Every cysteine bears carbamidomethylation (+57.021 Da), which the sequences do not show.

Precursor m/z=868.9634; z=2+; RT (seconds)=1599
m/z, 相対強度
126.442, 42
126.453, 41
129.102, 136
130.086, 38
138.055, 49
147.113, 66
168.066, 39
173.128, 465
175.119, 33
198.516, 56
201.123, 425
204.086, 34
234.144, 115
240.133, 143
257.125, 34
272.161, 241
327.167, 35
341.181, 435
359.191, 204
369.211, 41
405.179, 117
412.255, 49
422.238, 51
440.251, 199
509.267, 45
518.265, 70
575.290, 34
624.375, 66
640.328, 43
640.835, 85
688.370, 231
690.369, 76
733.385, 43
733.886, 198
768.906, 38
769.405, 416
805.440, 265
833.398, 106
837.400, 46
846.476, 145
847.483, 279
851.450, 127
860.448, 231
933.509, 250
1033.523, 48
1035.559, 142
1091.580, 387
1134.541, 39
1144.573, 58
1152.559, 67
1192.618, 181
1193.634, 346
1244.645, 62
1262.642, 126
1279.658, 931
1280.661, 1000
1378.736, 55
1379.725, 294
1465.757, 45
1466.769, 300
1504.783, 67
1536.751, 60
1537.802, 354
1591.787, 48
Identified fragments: 147.113 is y1, 234.144 is y2, 846.476 is y7, 933.509 is y8, 1091.580 is y10, 1192.618 is y11, 1279.658 is y12, 640.328 is y12++, 1378.736 is y13, 1465.757 is y14, 733.385 is y14++, 768.906 is y15++, 201.123 is b2, 272.161 is b3, 359.191 is b4, 129.102 is y1-H2O, 130.086 is y1-NH3, 509.267 is y9-NH3++, 1262.642 is y12-NH3, 341.181 is b4-H2O, 440.251 is b5-H2O, 173.128 is a2, 860.448 is precursor-NH3++, 1280.661 is y12 isotope
Suggested sequence: SIASVSTGTSPRPYVSK
How sure: 99%
Calculated mass: 1735.9105 Da
Mass error: +1.0 ppm
Share of listed intensity explained: 56%
Backbone bonds with an ion: 10 of 16
Protein: non-specific serine/threonine protein kinase (SMACR_03134, A0A8S9A0L4)
Protein positions: 442-458
Species: Sordaria macrospora
Measured neutral mass: 1735.912 Da
Order not shown by the fragments: S1-I2, G8-T9, P11-V15

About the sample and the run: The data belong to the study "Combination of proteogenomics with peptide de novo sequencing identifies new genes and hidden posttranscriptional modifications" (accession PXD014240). Source species: Sordaria macrospora. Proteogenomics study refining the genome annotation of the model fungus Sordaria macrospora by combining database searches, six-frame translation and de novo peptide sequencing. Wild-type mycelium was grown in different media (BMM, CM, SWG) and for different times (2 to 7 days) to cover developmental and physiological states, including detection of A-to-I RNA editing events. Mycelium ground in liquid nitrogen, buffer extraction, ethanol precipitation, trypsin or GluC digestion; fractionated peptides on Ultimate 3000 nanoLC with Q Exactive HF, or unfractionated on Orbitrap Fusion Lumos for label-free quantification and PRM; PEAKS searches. Sample conditions: strain: R19027 (wild type); genotype: wild type; genome: PRJNA391581; material: mycelium; time: 7 days; medium: BMM liquid medium; method: trypsin digestion, pH 8. Protein cleavage by trypsin.